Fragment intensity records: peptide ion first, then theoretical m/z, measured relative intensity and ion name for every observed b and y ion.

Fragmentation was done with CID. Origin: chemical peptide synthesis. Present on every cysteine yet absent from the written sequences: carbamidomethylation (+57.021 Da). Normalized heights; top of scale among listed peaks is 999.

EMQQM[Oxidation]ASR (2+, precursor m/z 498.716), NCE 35
175.119:143 y1;
262.151:404 y2;
304.645:48 y5(2+);
333.188:404 y3;
368.674:309 y6(2+);
389.149:24 b3;
434.194:95 y7(2+);
480.223:999 y4;
517.208:119 b4;
608.282:452 y5;
664.243:48 b5;
735.280:48 b6;
736.341:143 y6;
822.312:24 b7

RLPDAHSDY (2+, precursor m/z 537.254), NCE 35
182.081:50 y1;
270.192:40 b2;
296.622:40 y5(2+);
297.108:30 y2;
345.688:260 b6(2+);
384.140:60 y3;
389.204:370 b7(2+);
446.717:999 b8(2+);
482.272:839 b4;
521.199:60 y4;
553.309:260 b5;
592.236:320 y5;
690.368:310 b6;
777.400:30 b7;
804.316:40 y7;
892.427:10 b8

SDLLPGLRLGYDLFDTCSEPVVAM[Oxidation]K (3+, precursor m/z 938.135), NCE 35
294.148:10 y2;
316.150:60 b3;
365.185:130 y3;
429.234:90 b4;
464.254:90 y4;
518.744:10 y9(2+);
526.287:10 b5;
569.268:40 y10(2+);
583.309:20 b6;
593.335:20 b11(2+);
626.781:20 y11(2+);
650.848:30 b12(2+);
660.375:330 y6;
696.393:40 b7;
700.315:30 y12(2+);
707.390:60 b13(2+);
756.857:70 y13(2+);
780.925:100 b14(2+);
789.417:140 y7;
814.371:20 y14(2+);
838.438:120 b15(2+);
852.494:60 b8;
876.450:160 y8;
888.962:140 b16(2+);
895.902:60 y15(2+);
924.413:70 y16(2+);
965.578:30 b9;
968.977:120 b17(2+);
1012.493:70 b18(2+);
1022.599:50 b10;
1036.480:140 y9;
1059.006:40 y18(2+);
1077.015:400 b19(2+);
1115.548:20 y19(2+);
1125.541:40 b20(2+);
1137.528:110 y10;
1144.058:50 y20(2+);
1175.075:240 b21(2+);
1185.663:70 b11;
1192.585:999 y21(2+);
1224.609:509 b22(2+);
1249.127:70 y22(2+);
1252.555:150 y11;
1260.128:120 b23(2+);
1300.690:70 b12;
1305.669:30 y23(2+);
1333.646:130 b24(2+);
1399.623:20 y12;
1413.774:40 b13;
1560.842:30 b14;
1675.869:20 b15

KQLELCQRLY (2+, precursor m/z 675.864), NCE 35
257.161:40 b2;
295.165:30 y2;
370.245:100 b3;
426.723:60 y6(2+);
450.734:20 b7(2+);
451.266:180 y3;
491.245:50 y7(2+);
499.287:90 b4;
528.785:300 b8(2+);
547.787:110 y8(2+);
579.325:200 y4;
585.327:999 b9(2+);
611.816:260 y9(2+);
612.372:270 b5;
739.356:539 y5;
772.402:80 b6;
852.440:549 y6;
900.461:60 b7;
981.482:500 y7;
1056.562:50 b8;
1094.566:879 y8;
1169.646:30 b9;
1222.625:470 y9

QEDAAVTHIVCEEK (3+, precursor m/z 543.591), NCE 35
258.108:70 b2;
276.155:140 y2;
457.724:210 y7(2+);
483.238:30 b9(2+);
508.247:599 y8(2+);
515.210:30 b5;
532.772:10 b10(2+);
557.782:999 y9(2+);
565.229:80 y4;
593.300:819 y10(2+);
628.819:210 y11(2+);
664.297:150 y5;
677.309:60 b12(2+);
686.332:509 y12(2+);
741.830:20 b13(2+);
750.854:20 y13(2+);
777.381:80 y6;
914.440:20 y7